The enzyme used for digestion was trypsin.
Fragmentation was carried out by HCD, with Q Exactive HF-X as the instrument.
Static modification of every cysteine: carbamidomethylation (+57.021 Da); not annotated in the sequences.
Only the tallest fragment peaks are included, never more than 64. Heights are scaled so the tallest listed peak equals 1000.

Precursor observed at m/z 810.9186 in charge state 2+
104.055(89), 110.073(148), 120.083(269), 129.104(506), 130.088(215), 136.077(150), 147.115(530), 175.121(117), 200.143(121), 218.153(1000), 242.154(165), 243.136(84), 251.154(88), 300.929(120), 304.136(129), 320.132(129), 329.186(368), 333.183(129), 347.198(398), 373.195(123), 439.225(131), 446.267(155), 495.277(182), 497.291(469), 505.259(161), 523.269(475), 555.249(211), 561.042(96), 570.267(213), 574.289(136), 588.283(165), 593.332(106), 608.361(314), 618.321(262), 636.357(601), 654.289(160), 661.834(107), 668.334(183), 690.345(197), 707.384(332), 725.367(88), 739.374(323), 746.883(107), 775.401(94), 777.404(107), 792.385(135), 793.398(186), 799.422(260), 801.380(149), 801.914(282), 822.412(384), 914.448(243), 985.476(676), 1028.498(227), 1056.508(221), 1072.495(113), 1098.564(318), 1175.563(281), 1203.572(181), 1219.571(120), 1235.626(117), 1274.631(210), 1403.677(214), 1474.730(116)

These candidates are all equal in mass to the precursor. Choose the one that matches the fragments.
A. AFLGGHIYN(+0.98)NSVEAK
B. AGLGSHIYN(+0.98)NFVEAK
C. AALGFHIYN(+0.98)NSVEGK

B fits best. b and y ion matches: 9 for A, 24 for B and 3 for C.

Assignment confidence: very high
Ion assignments:
- 110.07: immonium H
- 120.08: immonium F
- 129.10: y1-18
- 130.09: y1-17
- 136.08: immonium Y
- 147.12: y1
- 200.14: y2-18
- 218.15: y2
- 242.15: b3
- 251.15: int HI
- 329.19: y3-18
- 347.20: y3
- 446.27: y4
- 495.28: a6
- 505.26: b6-18
- 523.27: b6
- 588.28: b11^2
- 593.33: y5
- 608.36: a7
- 618.32: y10^2
- 636.36: b7
- 661.83: y11^2
- 690.35: y12^2
- 707.38: y6
- 746.88: y13^2
- 775.40: y14^2
- 799.42: b8
- 801.91: prec-18^2
- 822.41: y7
- 914.45: b9
- 985.48: y8
- 1028.50: b10
- 1098.56: y9
- 1175.56: b11
- 1235.63: y10
- 1274.63: b12
- 1403.68: b13
- 1474.73: b14